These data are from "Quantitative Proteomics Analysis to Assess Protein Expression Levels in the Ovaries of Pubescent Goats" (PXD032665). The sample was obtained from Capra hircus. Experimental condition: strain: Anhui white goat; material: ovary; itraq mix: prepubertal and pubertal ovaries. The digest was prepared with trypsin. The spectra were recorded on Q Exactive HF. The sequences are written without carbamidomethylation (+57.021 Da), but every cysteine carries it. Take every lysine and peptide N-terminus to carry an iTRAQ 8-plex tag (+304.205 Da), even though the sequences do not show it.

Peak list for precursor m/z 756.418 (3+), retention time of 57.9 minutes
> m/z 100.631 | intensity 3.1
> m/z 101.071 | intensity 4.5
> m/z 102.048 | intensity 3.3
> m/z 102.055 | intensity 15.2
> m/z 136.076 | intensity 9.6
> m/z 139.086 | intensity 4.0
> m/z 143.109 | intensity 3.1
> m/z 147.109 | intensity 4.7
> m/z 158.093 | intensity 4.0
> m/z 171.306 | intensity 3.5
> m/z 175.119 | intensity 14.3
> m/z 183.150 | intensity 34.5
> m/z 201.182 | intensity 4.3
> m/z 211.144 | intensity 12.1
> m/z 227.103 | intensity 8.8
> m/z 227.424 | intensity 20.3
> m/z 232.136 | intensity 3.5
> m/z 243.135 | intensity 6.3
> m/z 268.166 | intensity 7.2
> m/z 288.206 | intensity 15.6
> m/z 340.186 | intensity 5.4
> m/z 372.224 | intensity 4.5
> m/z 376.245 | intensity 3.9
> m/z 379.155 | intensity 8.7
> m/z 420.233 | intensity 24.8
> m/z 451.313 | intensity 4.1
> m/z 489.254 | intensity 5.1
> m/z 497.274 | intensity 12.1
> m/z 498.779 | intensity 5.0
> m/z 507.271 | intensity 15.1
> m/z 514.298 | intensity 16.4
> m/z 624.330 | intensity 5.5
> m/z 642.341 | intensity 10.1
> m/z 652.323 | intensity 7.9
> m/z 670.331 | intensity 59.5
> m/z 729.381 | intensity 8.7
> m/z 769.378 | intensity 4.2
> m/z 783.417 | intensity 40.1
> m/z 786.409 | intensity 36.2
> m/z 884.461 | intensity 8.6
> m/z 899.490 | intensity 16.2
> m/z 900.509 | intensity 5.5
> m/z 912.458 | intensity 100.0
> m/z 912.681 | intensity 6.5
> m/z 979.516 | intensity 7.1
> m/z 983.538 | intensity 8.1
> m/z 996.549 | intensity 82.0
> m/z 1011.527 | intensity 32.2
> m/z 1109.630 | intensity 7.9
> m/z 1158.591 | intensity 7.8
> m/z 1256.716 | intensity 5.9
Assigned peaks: b5 = 912.458, y9 = 996.549, b3 = 670.331, b4 = 783.417, y7 = 786.409, LP-CO internal = 183.150, b6 = 1011.527, b1 = 420.233, y4 = 514.298, y8 = 899.490, y2 = 288.206, imm. E = 102.055, b2 = 507.271, y1 = 175.119, y4-NH3 = 497.274, LP internal = 211.144, a3 = 642.341, imm. Y = 136.076, PE internal = 227.103, y6 = 729.381, a5 = 884.461, a6 = 983.538, y10 = 1109.630, b3-H2O = 652.323, b7 = 1158.591, PLG internal = 268.166, y9-NH3 = 979.516, IE internal = 243.135, y11 = 1256.716, PEL internal = 340.186, b2-H2O = 489.254, y9 2+ = 498.779, imm. Q = 101.071, y7-NH3 = 769.378, y1-NH3 = 158.093
Best candidate: DSYIEVFLPLGSQPELR
How sure: 90%
PTMs: only the fixed ones | Molecular formula: C97[13C]7H163N24[15N]O31 | Calculated monoisotopic mass: 2266.2152 Da | Precursor neutral mass: 2266.232 Da | Order taken from the database: S12-Q13, P14-E15